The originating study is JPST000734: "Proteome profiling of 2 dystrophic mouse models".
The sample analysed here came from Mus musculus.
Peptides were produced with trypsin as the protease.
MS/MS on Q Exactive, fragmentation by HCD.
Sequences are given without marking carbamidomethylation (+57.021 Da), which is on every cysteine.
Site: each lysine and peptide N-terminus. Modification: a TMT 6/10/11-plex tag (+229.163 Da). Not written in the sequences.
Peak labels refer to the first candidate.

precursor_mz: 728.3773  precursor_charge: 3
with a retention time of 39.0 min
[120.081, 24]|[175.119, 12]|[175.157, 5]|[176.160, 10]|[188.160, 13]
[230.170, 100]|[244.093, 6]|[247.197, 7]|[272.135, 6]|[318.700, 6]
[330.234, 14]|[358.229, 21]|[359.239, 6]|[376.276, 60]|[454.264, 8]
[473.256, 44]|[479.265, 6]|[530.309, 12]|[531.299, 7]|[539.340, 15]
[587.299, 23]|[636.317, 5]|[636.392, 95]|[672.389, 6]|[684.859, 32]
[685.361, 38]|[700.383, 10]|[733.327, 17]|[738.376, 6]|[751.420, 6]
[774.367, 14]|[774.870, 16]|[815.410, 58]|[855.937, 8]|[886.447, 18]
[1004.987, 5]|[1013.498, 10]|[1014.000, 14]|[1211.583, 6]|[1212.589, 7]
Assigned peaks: 376.276: y1 +K | 539.340: y2 +Y | 636.392: y3 +P | 318.700: y3++ | 751.420: y4 +D | 454.264: y5++ +R | 684.859: y9++ | 855.937: y12++ +NLD | 358.229: b1 +Q | 473.256: b2 +D | 587.299: b3 +N | 700.383: b4 +L | 815.410: b5 +D | 886.447: b6 +A | 774.367: b11++ | 330.234: a1 | 672.389: a4 | 244.093: int NE | 272.135: int RD | 120.081: Imm-F | 230.170: tag ion | 685.361: y9++ isotope | 774.870: b11++ isotope
Ranking:
#1 QDNLDAFNERDPYK - 0.99
PTMs: only the fixed ones
Molecular formula: C90[13C]8H149N23[15N]2O31
Monoisotopic mass: 2182.1060 Da
Explained intensity: 81%
Bonds covered: 11 of 13
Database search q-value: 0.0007
Protein's organism: Mus musculus